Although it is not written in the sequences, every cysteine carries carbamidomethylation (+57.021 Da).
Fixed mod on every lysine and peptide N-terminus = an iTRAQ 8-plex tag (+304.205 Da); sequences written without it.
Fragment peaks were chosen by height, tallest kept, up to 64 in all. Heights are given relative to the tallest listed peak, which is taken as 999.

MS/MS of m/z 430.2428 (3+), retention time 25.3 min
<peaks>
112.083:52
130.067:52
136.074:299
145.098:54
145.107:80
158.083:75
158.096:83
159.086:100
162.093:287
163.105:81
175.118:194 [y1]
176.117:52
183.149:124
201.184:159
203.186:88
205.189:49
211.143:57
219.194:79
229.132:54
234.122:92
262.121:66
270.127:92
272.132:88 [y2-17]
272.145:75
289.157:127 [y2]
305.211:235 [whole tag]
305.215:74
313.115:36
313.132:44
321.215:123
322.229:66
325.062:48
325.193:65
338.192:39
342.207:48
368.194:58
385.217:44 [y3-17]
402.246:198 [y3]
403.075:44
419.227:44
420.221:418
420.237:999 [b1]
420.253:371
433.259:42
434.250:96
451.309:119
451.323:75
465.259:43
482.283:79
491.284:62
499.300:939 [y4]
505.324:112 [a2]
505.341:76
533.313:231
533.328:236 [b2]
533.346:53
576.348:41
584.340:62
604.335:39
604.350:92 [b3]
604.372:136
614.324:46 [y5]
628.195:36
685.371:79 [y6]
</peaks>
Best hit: DLAADPLNR
ID confidence: very high
Molecular formula: C48[13C]7H93N16[15N]O18; Precursor error: -1.9 ppm; Matched intensity: 41%; Cleavages seen: 8 of 8; Protein match: Armadillo repeat-containing protein 1 (ARMC1, A0ABI7WBX9); Neutral mass: 1287.707 Da

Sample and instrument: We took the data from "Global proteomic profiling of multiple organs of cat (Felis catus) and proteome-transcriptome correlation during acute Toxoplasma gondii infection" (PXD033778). The sample originates from Felis catus. Sample conditions: time: 7 days post-infection. The peptides result from digestion with trypsin. These spectra were measured on TripleTOF 5600.